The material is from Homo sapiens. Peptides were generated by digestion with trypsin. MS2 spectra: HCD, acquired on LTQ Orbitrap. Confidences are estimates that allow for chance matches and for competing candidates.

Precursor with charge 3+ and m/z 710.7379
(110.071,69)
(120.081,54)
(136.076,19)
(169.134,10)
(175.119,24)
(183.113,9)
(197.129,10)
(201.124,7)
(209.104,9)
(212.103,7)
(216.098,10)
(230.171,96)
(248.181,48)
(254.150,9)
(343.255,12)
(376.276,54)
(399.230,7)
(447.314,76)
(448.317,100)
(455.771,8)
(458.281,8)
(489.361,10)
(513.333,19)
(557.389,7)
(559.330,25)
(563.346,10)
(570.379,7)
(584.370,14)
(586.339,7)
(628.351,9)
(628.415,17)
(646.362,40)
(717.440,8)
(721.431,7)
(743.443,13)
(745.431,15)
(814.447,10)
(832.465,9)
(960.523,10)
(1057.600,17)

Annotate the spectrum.
175.119 -> y1+, 628.415 -> y5+, 743.443 -> y6+, 1057.600 -> y9+, 559.330 -> b3+, 646.362 -> b4+, 745.431 -> b5+, 832.465 -> b6+, 960.523 -> b7+, 628.351 -> b4-H2O+, 814.447 -> b6-H2O+, 717.440 -> a5+, 230.171 -> tag ion

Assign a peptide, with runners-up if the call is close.
#1 (tmt)-TLDSVSQISNIDLLNLR: secure

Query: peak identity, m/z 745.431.
The m/z 745.431 peak is b5+, meaning the first 5 residues (TLDSV), charge 1+.

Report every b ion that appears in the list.
b3, b4, b5, b6 and b7.